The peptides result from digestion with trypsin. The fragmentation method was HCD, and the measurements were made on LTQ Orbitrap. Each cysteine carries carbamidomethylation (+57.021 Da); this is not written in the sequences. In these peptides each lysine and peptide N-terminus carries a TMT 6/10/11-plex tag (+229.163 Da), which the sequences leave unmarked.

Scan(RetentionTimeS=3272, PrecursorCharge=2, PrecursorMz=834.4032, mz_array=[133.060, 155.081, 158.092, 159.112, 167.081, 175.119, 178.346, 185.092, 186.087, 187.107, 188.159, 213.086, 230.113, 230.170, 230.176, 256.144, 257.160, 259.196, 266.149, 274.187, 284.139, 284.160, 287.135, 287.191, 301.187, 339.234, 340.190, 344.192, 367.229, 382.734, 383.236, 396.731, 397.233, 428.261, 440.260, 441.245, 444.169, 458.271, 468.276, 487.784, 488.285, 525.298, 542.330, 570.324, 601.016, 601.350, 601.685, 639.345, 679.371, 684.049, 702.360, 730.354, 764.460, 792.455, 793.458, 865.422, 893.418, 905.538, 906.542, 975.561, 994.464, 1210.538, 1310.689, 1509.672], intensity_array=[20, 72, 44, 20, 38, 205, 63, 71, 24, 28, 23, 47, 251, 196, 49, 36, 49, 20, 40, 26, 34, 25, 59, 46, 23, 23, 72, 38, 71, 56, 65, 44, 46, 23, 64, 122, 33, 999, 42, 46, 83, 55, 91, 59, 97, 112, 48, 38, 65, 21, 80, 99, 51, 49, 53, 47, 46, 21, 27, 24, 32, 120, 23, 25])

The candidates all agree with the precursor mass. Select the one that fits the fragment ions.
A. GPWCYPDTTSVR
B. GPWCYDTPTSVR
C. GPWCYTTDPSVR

C (GPWCYTTDPSVR).

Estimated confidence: near certain, 99%
What each peak is:
- 158.092: y1-17
- 159.112: SV-28 internal
- 167.081: PS-18 internal
- 175.119: y1
- 185.092: PS internal
- 187.107: SV internal
- 213.086: DP internal
- 230.170: intact tag
- 256.144: PW-28 internal
- 257.160: y2-17
- 259.196: a1
- 266.149: PSV-18 internal
- 274.187: y2
- 284.139: PW internal
- 284.160: PSV internal
- 287.191: b1
- 344.192: y3-17
- 440.260: y4-18
- 441.245: y4-17
- 444.169: PWC internal
- 458.271: y4
- 542.330: a3
- 570.324: b3
- 702.360: a4
- 730.354: b4
- 865.422: a5
- 893.418: b5
- 994.464: b6
- 1210.538: b8